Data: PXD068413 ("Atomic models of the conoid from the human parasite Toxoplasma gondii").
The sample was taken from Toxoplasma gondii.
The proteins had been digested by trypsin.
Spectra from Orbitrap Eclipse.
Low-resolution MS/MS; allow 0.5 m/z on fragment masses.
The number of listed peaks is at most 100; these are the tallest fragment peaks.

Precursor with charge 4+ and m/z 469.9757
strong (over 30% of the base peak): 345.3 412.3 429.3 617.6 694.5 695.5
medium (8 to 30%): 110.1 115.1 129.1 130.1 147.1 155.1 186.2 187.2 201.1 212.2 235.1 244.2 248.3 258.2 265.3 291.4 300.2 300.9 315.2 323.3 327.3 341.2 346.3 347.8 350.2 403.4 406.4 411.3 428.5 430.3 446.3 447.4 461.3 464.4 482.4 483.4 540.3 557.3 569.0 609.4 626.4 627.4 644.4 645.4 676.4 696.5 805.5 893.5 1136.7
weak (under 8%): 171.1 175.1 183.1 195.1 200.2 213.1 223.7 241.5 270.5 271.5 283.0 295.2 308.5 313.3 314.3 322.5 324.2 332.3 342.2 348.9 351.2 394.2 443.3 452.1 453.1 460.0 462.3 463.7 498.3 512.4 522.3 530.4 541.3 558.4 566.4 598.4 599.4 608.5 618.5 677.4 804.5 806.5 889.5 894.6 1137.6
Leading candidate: GGGKEQSPGGEAQPDHPTK (99%)
Modifications: none | Precursor mass error: +1.4 ppm | Backbone bonds with an ion: 13 of 18 | Protein match: Micronemal protein 1 (MIC1, O00834) | Species: Toxoplasma gondii | Observed mass: 1875.874 Da | Order not fixed by the main ion series: G3-K4, A12-Q13, P14-D15
Peak labels:
110.1,Imm-H
115.1,b2
129.1,y1-18
147.1,y1
248.3,y2
300.2,b4
327.3,y3-18
345.3,y3
347.8,y6^2
411.3,b5-18
428.5,b10^2
429.3,b5
430.3,b5 isotope
447.4,y8^2
464.4,y4-18
482.4,y4
540.3,y10^2 or b6-17
557.3,b6
558.4,b6 isotope
569.0,y11^2
617.6,y12^2
626.4,b7-18
627.4,b7-17
644.4,b7
645.4,b7 isotope
676.4,y6-18
694.5,y6
695.5,y6 isotope
804.5,y7-18
805.5,y7-17
806.5,y7-17 isotope
893.5,y8
894.6,y8 isotope
1136.7,y11
1137.6,y11 isotope